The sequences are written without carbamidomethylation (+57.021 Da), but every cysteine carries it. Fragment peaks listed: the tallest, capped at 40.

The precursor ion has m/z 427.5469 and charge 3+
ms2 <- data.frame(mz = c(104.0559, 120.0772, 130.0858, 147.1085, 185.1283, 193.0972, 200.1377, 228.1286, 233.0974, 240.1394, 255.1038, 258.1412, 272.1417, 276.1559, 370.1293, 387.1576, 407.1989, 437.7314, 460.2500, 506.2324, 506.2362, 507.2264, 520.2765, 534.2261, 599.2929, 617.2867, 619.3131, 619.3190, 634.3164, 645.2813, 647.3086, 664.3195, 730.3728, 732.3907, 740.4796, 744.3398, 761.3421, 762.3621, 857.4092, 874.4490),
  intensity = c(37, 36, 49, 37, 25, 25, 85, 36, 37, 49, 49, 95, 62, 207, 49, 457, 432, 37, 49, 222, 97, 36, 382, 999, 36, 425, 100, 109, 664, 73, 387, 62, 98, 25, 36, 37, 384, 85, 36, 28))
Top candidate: DRDFLNLMEK, probability 0.99
Modified residues: none
Calculated mass: 1279.6231 Da
Explained intensity: 84%
Cleavages seen: 6 of 9
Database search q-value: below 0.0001
Neutral mass: 1279.619 Da
Residues whose order the peaks leave open: D1-D3, E9-K10
Explained peaks: y2 = 276.1559 | y3 = 407.1989 | y4 = 520.2765 | y5 = 634.3164 | b3 = 387.1576 | b4 = 534.2261 | b5 = 647.3086 | b6 = 761.3421 | b7 = 874.4490 | b7^2 = 437.7314 | y1-NH3 = 130.0858 | y2-H2O = 258.1412 | y5-NH3 = 617.2867 | y6-NH3 = 730.3728 | b2-NH3 = 255.1038 | b3-NH3 = 370.1293 | b6-NH3 = 744.3398 | b7-NH3 = 857.4092 | a4 = 506.2324 | a5 = 619.3131 | immonium F = 120.0772

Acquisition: Cleavage enzyme: trypsin.